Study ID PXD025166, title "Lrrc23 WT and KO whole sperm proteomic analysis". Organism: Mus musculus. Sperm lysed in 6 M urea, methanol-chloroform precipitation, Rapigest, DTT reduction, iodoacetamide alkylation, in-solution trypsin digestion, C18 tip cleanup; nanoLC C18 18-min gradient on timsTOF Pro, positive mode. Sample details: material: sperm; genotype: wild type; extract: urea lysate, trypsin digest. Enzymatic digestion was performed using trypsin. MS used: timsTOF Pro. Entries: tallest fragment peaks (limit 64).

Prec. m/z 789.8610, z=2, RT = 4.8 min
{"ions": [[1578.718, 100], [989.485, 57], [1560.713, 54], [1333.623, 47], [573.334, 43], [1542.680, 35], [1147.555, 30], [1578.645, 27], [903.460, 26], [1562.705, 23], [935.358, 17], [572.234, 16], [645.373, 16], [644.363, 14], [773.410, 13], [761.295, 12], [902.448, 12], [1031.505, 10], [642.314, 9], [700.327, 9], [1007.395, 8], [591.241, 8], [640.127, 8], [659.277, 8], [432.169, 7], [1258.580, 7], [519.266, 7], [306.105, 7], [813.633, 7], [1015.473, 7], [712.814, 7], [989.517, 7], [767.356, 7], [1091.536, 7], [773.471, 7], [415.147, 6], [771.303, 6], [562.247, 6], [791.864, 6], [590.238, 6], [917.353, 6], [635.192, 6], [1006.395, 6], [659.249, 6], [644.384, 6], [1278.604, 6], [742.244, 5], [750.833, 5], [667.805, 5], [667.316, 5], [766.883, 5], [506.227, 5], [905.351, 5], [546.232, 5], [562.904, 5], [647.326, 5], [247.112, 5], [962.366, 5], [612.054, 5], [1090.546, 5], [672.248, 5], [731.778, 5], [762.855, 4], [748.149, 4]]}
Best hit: [Carbamidomethyl]-STGEGTSEEAPLSTR
Reliability: 50%
Close rivals: -
Observed mass: 1577.707 Da
Peak annotations:
b4: 432.169
a6: 562.247
b6-H2O: 572.234
y5: 573.334
b6: 590.238
y6: 644.363
y13²⁺: 667.316
y7: 773.410
y8: 902.448
b9-H2O: 917.353
b9: 935.358
y9: 989.485
b10: 1006.395
y10: 1090.546
y11: 1147.555
y12-H2O: 1258.580
y13: 1333.623
prec: 1578.718